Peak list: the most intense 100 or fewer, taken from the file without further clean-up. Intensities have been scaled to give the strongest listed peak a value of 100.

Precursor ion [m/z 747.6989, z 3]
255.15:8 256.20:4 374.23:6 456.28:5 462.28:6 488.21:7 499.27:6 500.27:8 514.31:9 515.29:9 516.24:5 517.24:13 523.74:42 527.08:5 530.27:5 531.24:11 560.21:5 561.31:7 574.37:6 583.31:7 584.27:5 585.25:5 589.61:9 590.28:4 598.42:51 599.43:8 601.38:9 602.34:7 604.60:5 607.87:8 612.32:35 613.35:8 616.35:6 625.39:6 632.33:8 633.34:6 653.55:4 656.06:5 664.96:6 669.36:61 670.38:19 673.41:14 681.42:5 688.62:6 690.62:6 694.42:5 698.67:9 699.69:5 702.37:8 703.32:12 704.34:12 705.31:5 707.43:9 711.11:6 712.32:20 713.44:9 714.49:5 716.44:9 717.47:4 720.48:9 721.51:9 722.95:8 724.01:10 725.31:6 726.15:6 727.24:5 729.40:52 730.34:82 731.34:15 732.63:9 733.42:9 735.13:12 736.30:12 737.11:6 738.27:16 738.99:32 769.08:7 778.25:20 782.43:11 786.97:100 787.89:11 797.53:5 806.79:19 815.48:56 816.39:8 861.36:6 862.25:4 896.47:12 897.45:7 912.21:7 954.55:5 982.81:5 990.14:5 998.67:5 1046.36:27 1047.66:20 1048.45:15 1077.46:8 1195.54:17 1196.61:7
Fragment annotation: 515.29 y5+, 612.32 y6+, 669.36 y7+, 782.43 y8+, 896.47 y9+, 514.31 y10++, 1195.54 y12+, 598.42 y12++, 861.36 b9+, 488.21 b10++, 1046.36 b11+, 523.74 b11++, 607.87 b13++, 673.41 b14++, 730.34 b15++, 786.97 b16++, 815.48 b17++, 806.79 b17-NH3++ or b17-H2O++, 613.35 y6+ M+1, 670.38 y7+ M+1, 897.45 y9+ M+1, 1196.61 y12+ M+1
ID: RPSGSSSSDNAPAMNIGPPTAVK, probability 99%
Mods: none
Explained intensity: 47%
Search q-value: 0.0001
Measured neutral mass: 2240.075 Da

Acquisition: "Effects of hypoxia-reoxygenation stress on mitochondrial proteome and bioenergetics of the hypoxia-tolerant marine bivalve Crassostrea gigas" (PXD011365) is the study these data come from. Taxonomy: Magallana gigas. Sample conditions: material: gill mitochondria; extract: phosphoprotein-enriched mitochondrial proteins. Digestion: trypsin. The fragments were produced by CID. Fragment tolerance: 0.5 m/z.